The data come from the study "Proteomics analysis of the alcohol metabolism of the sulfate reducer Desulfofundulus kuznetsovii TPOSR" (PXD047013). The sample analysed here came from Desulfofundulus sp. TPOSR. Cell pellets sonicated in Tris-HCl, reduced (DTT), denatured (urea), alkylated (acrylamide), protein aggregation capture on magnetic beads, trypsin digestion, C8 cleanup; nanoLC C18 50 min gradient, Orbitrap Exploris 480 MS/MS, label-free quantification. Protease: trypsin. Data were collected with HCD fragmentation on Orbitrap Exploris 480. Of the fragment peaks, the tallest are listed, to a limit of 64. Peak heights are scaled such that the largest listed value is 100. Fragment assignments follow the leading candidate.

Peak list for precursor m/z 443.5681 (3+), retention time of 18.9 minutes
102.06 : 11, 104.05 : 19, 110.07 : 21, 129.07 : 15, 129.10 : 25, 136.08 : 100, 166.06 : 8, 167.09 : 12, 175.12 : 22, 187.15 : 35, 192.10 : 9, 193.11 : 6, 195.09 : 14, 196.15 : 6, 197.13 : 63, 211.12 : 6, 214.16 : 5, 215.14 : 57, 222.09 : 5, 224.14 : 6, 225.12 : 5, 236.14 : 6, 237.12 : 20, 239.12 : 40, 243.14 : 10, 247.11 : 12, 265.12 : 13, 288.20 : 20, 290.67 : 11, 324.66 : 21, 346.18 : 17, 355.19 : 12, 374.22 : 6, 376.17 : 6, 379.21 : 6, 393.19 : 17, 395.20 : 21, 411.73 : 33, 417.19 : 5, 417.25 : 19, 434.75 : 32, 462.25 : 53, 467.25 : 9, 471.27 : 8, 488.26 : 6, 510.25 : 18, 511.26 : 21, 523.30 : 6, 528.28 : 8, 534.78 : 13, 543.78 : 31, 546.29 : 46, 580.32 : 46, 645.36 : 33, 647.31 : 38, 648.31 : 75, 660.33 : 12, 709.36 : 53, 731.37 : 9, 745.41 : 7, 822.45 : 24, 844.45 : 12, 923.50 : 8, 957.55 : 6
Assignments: 102.06 = a1 | 136.08 = imm(Y) | 175.12 = y1 | 215.14 = a2 | 225.12 = b2-H2O | 237.12 = YT-CO internal | 243.14 = b2 | 247.11 = YT-H2O internal | 265.12 = YT internal | 290.67 = y5 2+ | 346.18 = y6-H2O 2+ | 355.19 = y6 2+ | 395.20 = y3 | 411.73 = y7 2+ | 462.25 = y8 2+ | 523.30 = y4 | 534.78 = y9-H2O 2+ | 543.78 = y9 2+ | 580.32 = y5 | 709.36 = y6 | 822.45 = y7 | 923.50 = y8
Top candidate: EIYTLEGKGYR
How sure: 99%
Lower-ranked matches: none close
Mods: none
Formula: C60H93N15O19
Calculated monoisotopic mass: 1327.6772 Da
Mass error: +3.9 ppm
Matched intensity: 44%
Cleavages seen: 8 of 10
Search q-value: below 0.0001
From protein: Carbamoyl phosphate synthase small chain (carA, A0A1M6BSX3)
Observed mass: 1327.682 Da
Stretches of unproven order: E1-I2, G9-Y10